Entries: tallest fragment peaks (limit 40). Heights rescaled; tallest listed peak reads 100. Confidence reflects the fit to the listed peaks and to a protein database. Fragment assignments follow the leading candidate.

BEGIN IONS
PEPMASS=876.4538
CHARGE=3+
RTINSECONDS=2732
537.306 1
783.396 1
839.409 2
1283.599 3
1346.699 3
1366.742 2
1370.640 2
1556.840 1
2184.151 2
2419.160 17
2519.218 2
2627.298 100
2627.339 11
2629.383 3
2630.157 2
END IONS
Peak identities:
ion	m/z
y7	783.396
y12	1366.742
y19	2184.151
precursor	2627.339
Putative peptide: SQLDPYIKSDNPPIYISTVTYGR
P(correct): 30%
Close rivals: SQIDPYIKSDNPPLYISTVTYGR (prob. 30%)
The I/L forms fit the peaks equally well.
Observed mass: 2626.340 Da

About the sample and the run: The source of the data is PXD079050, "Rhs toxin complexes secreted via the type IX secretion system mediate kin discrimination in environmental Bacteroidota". The sample was obtained from Chryseobacterium nematophagum. Sample conditions: material: culture supernatant (secreted proteins); genotype: wild type; time: overnight culture; extract: TCA precipitation. Digestion was done with trypsin. Acquisition was done on timsTOF HT.